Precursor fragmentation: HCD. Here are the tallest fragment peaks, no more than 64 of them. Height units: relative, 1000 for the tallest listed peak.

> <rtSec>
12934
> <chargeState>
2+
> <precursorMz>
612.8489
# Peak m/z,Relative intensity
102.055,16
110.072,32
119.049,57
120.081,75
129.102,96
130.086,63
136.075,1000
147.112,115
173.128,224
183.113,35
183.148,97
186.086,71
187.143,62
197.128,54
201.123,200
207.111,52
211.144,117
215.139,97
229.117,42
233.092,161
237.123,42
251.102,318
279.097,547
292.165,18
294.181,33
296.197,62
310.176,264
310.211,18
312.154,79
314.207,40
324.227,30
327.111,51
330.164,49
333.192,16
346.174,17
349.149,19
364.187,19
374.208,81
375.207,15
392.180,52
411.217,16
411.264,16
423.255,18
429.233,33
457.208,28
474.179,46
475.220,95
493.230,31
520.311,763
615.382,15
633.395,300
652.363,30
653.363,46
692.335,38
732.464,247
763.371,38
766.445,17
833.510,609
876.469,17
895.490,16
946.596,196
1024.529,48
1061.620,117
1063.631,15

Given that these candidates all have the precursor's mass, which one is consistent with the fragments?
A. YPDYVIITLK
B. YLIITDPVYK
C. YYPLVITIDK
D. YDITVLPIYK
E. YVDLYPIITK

Option D.

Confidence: 99%
Labelled peaks: 147.112 is y_1 | 310.176 is y_2 | 423.255 is y_3 | 520.311 is y_4 | 633.395 is y_5 | 732.464 is y_6 | 833.510 is y_7 | 946.596 is y_8 | 1061.620 is y_9 | 279.097 is b_2 | 392.180 is b_3 | 493.230 is b_4 | 129.102 is y_1-H2O | 130.086 is y_1-NH3 | 292.165 is y_2-H2O | 475.220 is b_4-H2O | 251.102 is a_2 | 364.187 is a_3 | 173.128 is int. TV-CO | 183.113 is int. TV-H2O | 183.148 is int. LP-CO | 187.143 is int. IT-CO | 197.128 is int. IT-H2O | 201.123 is int. TV | 211.144 is int. LP | 215.139 is int. IT | 229.117 is int. DI | 296.197 is int. ITV-H2O | 310.211 is int. VLP | 312.154 is int. DIT-H2O | 314.207 is int. ITV | 324.227 is int. LPI | 330.164 is int. DIT | 374.208 is int. PIY | 429.233 is int. DITV | 136.075 is imm Y